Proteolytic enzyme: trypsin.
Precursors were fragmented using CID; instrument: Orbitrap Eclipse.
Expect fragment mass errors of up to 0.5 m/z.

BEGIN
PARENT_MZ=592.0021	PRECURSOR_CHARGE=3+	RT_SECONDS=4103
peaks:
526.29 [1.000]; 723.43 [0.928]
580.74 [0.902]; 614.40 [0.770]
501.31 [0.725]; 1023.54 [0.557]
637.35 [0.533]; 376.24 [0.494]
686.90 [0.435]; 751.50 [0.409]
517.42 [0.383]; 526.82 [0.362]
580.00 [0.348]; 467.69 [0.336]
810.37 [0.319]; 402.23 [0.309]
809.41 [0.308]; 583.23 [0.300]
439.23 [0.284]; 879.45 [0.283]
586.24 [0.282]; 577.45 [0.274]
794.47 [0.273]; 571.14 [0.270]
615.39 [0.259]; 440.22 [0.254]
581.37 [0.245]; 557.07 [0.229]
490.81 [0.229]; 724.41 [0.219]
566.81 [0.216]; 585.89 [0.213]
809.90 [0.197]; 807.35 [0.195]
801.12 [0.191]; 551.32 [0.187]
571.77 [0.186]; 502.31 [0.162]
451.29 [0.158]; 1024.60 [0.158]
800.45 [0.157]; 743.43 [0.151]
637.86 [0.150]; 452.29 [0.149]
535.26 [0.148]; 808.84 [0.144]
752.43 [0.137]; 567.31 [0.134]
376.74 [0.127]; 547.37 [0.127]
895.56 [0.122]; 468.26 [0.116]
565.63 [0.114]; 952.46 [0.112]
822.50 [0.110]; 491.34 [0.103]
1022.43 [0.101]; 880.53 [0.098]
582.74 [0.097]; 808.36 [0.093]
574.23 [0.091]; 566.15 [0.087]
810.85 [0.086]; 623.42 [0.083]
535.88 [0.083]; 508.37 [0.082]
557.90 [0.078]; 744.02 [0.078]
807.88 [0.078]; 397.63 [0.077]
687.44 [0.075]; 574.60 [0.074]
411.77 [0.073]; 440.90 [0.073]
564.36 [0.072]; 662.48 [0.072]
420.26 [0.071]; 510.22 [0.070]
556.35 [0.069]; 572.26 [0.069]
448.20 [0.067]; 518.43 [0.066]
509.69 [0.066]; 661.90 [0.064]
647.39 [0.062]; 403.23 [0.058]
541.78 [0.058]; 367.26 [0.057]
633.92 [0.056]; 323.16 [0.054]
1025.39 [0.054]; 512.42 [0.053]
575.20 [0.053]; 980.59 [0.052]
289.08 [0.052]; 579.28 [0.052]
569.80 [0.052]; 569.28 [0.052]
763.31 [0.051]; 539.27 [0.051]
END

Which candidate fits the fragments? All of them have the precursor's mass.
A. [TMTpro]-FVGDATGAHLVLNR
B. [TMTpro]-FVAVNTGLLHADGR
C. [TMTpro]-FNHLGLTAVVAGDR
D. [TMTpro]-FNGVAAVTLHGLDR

(A)
In terms of matched b and y ions, the counts are 26 for A, 5 for B, 10 for C and 9 for D.

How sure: 99%
Fragment assignments:
| m/z | ion |
|---|---|
| 289.08 | y2 |
| 376.24 | y6^2 |
| 402.23 | y3 |
| 403.23 | y3 13C |
| 411.77 | y7^2 |
| 490.81 | y9^2 |
| 501.31 | y4 |
| 502.31 | y4 13C |
| 512.42 | b8^2 |
| 526.29 | y10^2 |
| 551.32 | b2 |
| 580.74 | b9^2 |
| 586.24 | precursor-H2O^3 |
| 614.40 | y5 |
| 615.39 | y5 13C |
| 637.35 | b10^2 |
| 661.90 | y13^2 |
| 686.90 | b11^2 |
| 723.43 | b4 |
| 724.41 | b4 13C |
| 743.43 | b12^2 |
| 751.50 | y6 |
| 752.43 | y6 13C |
| 794.47 | b5 |
| 800.45 | b13^2 |
| 822.50 | y7 |
| 879.45 | y8 |
| 880.53 | y8 13C |
| 895.56 | b6 |
| 952.46 | b7 |
| 980.59 | y9 |
| 1023.54 | b8 |
| 1024.60 | b8 13C |